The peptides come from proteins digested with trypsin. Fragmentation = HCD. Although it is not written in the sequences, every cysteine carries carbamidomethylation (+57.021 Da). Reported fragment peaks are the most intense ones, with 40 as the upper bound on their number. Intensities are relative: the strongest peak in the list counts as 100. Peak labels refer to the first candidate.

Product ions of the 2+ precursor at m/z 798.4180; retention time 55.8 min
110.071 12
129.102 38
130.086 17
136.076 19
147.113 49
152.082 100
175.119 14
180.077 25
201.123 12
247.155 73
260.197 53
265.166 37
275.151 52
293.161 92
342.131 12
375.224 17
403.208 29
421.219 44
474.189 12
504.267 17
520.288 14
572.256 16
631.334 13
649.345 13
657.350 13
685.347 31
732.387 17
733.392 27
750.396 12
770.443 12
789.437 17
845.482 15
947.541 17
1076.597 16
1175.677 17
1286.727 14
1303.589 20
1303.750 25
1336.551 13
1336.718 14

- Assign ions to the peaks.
  147.113 is y1; 260.197 is y2; 375.224 is y3; 504.267 is y4; 180.077 is b1; 293.161 is b2; 421.219 is b3; 520.288 is b4; 129.102 is y1-H2O; 130.086 is y1-NH3; 275.151 is b2-H2O; 403.208 is b3-H2O; 152.082 is a1; 265.166 is a2; 110.071 is immonium H

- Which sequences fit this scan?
  (+42.01)-HLQVETLTQEDIK, near certain, 99%

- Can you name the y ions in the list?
  y1, y2, y3 and y4.

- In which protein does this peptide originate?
  Cytochrome P450 11B1, mitochondrial (CYP11B1, P15538), residues 470 to 482.

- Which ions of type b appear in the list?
  b1, b2, b3 and b4.

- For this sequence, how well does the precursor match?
  Calculated m/z: 798.4174; error: +0.7 ppm.